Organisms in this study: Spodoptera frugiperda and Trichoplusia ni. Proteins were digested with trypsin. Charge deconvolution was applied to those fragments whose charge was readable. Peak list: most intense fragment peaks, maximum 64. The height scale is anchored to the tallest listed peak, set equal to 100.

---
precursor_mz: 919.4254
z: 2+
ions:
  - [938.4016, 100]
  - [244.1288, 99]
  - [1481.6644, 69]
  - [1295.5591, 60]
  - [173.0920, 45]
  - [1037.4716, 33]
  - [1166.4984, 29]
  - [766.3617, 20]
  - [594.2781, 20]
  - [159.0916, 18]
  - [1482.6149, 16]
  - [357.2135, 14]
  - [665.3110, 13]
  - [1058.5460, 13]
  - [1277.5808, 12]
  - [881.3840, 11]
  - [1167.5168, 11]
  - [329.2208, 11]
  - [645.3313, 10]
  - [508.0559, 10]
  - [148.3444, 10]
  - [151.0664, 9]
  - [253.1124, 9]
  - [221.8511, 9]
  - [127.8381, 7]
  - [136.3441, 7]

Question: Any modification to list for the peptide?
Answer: No modification to report.

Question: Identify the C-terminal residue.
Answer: Lysine (K)

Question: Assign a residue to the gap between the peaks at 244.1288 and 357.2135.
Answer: It works out to 113.0847, which fits leucine or isoleucine (L/I) (residue mass 113.0841).

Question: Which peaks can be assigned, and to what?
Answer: immonium W 159.0916, b2 173.0920, b3 244.1288, a4 329.2208, b4 357.2135, y6 594.2781, y7 665.3110, y8 766.3617, y9 881.3840, y10 938.4016, y11 1037.4716, y13 1295.5591

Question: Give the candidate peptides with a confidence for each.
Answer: TAAIWEEVGDTASSGSEK [high, 99%]

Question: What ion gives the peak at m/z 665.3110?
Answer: The signal at m/z 665.3110 corresponds to y7, namely the last 7 residues (ASSGSEK), charge 1+.

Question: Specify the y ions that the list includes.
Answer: y6, y7, y8, y9, y10, y11 and y13.

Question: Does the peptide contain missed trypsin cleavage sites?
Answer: No, none.